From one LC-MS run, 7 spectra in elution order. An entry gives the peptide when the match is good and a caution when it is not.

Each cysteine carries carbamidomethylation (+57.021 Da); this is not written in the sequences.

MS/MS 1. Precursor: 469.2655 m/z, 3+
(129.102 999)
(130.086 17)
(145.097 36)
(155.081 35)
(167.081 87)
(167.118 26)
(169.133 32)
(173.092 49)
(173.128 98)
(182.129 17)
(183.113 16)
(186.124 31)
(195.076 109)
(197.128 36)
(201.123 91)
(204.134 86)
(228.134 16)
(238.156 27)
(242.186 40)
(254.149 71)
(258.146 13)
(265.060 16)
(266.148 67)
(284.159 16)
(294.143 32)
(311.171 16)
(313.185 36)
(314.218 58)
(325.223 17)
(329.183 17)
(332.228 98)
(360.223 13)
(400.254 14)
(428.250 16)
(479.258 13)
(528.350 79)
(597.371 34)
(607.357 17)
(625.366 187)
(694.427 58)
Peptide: LKATVTPS[Phospho]PVKGK
Conf.: 80%
Other candidates: LKATVT[Phospho]PSPVKGK 10%
The site of the modification is ambiguous.
Taxon: Homo sapiens
Measured neutral mass: 1404.775 Da
Assigned peaks for the leading candidate: [(129.102, "y1-H2O"), (130.086, "y1-NH3"), (186.124, "y2-H2O"), (204.134, "y2"), (242.186, "b2"), (314.218, "y3-H2O"), (332.228, "y3"), (528.350, "y5"), (597.371, "b6-NH3"), (694.427, "b7-NH3")]

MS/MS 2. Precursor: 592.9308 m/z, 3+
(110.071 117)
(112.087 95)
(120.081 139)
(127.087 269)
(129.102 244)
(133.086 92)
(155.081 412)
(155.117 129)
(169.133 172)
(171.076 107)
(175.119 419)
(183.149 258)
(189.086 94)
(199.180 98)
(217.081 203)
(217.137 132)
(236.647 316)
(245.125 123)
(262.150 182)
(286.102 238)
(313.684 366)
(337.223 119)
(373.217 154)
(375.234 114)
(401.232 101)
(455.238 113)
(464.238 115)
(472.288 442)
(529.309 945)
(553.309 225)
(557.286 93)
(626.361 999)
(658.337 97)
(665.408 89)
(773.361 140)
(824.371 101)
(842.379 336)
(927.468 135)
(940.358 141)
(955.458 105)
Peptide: LMRSS[Phospho]TDS[Phospho]LPGPISR
Conf.: 40%
Other candidates: LMRS[Phospho]STDS[Phospho]LPGPISR 35%; LMRSST[Phospho]DS[Phospho]LPGPISR 25%
The site of the modification is ambiguous.
Taxon: Homo sapiens
Measured neutral mass: 1775.771 Da
Assigned peaks for the leading candidate: [(112.087, "imm(R-NH3)"), (127.087, "internal PG-CO"), (155.081, "internal PG"), (175.119, "y1"), (189.086, "internal TD-CO"), (217.081, "internal TD"), (217.137, "a2"), (236.647, "y4 2+"), (245.125, "y2-NH3"), (262.150, "y2"), (313.684, "y6 2+"), (375.234, "y3"), (401.232, "b3"), (472.288, "y4"), (529.309, "y5"), (557.286, "b5-H3PO4"), (626.361, "y6"), (658.337, "b6-H3PO4"), (773.361, "b7-H3PO4"), (940.358, "b8-H3PO4")]

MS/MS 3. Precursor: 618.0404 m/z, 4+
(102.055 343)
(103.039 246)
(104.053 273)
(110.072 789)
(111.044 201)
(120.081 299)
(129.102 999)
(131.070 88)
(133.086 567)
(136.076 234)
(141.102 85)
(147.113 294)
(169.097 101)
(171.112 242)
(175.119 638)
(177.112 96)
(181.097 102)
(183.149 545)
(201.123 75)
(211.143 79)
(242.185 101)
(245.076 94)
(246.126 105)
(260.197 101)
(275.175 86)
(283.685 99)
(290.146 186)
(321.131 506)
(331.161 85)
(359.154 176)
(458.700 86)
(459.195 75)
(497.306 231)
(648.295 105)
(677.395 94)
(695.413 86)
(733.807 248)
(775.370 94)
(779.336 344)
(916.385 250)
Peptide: KLTAT[Phospho]PTPLGGMTGFHMQTEDR
Conf.: 60%
Other candidates: KLT[Phospho]ATPTPLGGMTGFHMQTEDR 15%; KLTATPT[Phospho]PLGGMTGFHMQTEDR 10%
The site of the modification is ambiguous.
Taxon: Homo sapiens
Measured neutral mass: 2468.132 Da
Assigned peaks for the leading candidate: [(102.055, "imm(E)"), (104.053, "imm(M)"), (110.072, "imm(H)"), (120.081, "imm(F)"), (175.119, "y1"), (242.185, "b2"), (290.146, "y2"), (359.154, "internal QTE"), (458.700, "y7 2+"), (497.306, "b5-H3PO4"), (648.295, "y5"), (695.413, "b7-H3PO4"), (733.807, "y13 2+"), (775.370, "b7-H2O"), (779.336, "y6"), (916.385, "y7")]

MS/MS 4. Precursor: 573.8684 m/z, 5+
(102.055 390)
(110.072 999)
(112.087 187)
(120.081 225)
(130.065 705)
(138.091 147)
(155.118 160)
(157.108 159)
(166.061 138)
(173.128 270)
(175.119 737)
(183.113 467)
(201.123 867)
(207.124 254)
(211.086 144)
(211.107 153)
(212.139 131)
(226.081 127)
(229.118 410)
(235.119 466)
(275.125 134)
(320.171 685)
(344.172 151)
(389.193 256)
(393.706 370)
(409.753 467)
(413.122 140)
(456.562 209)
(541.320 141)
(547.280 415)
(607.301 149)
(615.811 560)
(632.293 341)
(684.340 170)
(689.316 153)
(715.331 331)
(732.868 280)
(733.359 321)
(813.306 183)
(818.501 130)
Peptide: RYS[Phospho]WGTVEVENPHHCDFLNLRR
Conf.: 90%
Other candidates: none found
PTMs: phosphorylation on S3
Taxon: Homo sapiens
Measured neutral mass: 2864.306 Da
Order not fixed by the main ion series: R1-Y2, S3-N11, C15-D16, F17-R21
Assigned peaks: [(102.055, "imm(E)"), (110.072, "imm(H)"), (112.087, "imm(R-NH3)"), (120.081, "imm(F)"), (157.108, "y1-H2O"), (173.128, "internal TV-CO"), (175.119, "y1"), (183.113, "internal TV-H2O"), (201.123, "internal TV"), (207.124, "internal PH-CO"), (211.107, "internal VE-H2O"), (229.118, "internal VE"), (235.119, "internal PH"), (275.125, "internal HH"), (320.171, "b2"), (389.193, "b3-H3PO4"), (409.753, "y6 2+"), (413.122, "internal HCD"), (456.562, "y10 3+"), (541.320, "y4-NH3"), (547.280, "y8 2+"), (607.301, "y9-NH3 2+"), (615.811, "y9 2+"), (632.293, "b5-H3PO4"), (684.340, "y10 2+"), (732.868, "y11 2+"), (813.306, "b6-H2O"), (818.501, "y6")]

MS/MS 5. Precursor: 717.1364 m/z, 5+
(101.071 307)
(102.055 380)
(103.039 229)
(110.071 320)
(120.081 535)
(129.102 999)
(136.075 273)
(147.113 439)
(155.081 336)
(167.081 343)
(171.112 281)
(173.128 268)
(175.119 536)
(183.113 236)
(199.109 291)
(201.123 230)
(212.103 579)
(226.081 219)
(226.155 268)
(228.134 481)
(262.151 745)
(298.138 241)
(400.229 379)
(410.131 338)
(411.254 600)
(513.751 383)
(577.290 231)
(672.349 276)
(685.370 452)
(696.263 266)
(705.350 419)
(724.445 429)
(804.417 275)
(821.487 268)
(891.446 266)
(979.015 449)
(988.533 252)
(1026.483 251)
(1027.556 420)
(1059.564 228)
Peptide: [Gln->pyro-Glu]-QNS[Phospho]DPTSEGPGPSPNPPAWVRPDNEAPPKVPQR
Conf.: 40%
Other candidates: [Gln->pyro-Glu]-QNSDPTSEGPGPS[Phospho]PNPPAWVRPDNEAPPKVPQR 30%; [Gln->pyro-Glu]-QNSDPTS[Phospho]EGPGPSPNPPAWVRPDNEAPPKVPQR 15%; [Gln->pyro-Glu]-QNSDPT[Phospho]SEGPGPSPNPPAWVRPDNEAPPKVPQR 5%
The site of the modification is ambiguous.
Taxon: Homo sapiens
Measured neutral mass: 3580.646 Da
Assigned peaks for the leading candidate: [(101.071, "imm(Q)"), (102.055, "imm(E)"), (175.119, "y1"), (212.103, "internal GPG"), (226.081, "b2"), (298.138, "internal EAP"), (400.229, "y3"), (410.131, "b4-H3PO4"), (411.254, "y7 2+"), (685.370, "y18 3+"), (724.445, "y6"), (821.487, "y7"), (979.015, "y17 2+"), (1027.556, "y18 2+")]

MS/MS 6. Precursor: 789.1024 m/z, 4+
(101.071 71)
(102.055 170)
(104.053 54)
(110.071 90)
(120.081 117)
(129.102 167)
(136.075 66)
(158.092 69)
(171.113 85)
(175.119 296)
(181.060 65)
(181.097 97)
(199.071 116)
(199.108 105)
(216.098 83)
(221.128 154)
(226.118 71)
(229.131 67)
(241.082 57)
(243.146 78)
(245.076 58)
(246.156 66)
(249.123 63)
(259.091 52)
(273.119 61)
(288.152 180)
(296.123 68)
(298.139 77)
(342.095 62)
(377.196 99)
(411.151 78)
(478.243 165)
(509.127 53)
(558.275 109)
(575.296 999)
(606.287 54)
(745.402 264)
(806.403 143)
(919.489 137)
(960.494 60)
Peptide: TFNKDTVIIVS[Phospho]EPS[Phospho]EDEESQGLPTMAR
Conf.: 80%
Other candidates: TFNKDTVIIVS[Phospho]EPSEDEES[Phospho]QGLPTMAR 5%
The site of the modification is ambiguous.
Taxon: Homo sapiens
Measured neutral mass: 3152.380 Da
Assigned peaks for the leading candidate: [(101.071, "imm(Q)"), (102.055, "imm(E)"), (104.053, "imm(M)"), (120.081, "imm(F)"), (158.092, "y1-NH3"), (171.113, "internal GL"), (175.119, "y1"), (181.097, "internal PT-H2O"), (199.108, "internal PT"), (216.098, "internal SQ"), (221.128, "a2"), (229.131, "y2-NH3"), (241.082, "internal EE-H2O"), (243.146, "internal NK"), (245.076, "internal ED"), (246.156, "y2"), (249.123, "b2"), (259.091, "internal EE"), (273.119, "internal SQG"), (288.152, "y5 2+"), (377.196, "y3"), (478.243, "y4"), (509.127, "internal PS[Phospho]ED"), (558.275, "y5-NH3"), (575.296, "y5"), (606.287, "b5"), (745.402, "y7"), (806.403, "b7"), (919.489, "b8"), (960.494, "y9")]

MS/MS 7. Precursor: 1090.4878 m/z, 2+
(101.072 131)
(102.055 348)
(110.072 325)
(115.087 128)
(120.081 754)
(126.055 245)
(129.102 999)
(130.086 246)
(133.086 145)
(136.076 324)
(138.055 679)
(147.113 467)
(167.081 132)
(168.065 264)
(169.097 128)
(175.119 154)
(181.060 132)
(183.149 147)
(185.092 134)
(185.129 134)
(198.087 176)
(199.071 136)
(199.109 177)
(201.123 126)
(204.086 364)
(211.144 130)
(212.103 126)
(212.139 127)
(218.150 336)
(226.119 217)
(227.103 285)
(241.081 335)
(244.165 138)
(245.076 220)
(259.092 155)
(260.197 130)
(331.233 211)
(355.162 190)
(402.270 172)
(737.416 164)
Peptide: KTS[Phospho]LFEEDEEDDLFAIAK
Conf.: 35%
Other candidates: KT[Phospho]SLFEEDEEDDLFAIAK 20%
The site of the modification is ambiguous.
Measured neutral mass: 2178.961 Da
Assigned peaks for the leading candidate: [(102.055, "imm(E)"), (120.081, "imm(F)"), (129.102, "y1-H2O"), (130.086, "y1-NH3"), (147.113, "y1"), (201.123, "y2-NH3"), (212.139, "b2-H2O"), (218.150, "y2"), (331.233, "y3"), (402.270, "y4")]

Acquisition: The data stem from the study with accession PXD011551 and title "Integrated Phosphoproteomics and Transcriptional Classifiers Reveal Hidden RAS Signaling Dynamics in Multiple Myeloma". Sample: Homo sapiens. Phosphoproteomics of human multiple myeloma cell lines to study RAS-related signaling. Here two lines, MM.1S and AMO-1, are profiled in three biological replicates each, label-free. Experimental condition: health: multiple myeloma; strain: MM.1S; extract: phosphopeptide enrichment (Fe3+-IMAC). Digestion was done with trypsin. Instrument: Q Exactive Plus; fragmentation: HCD.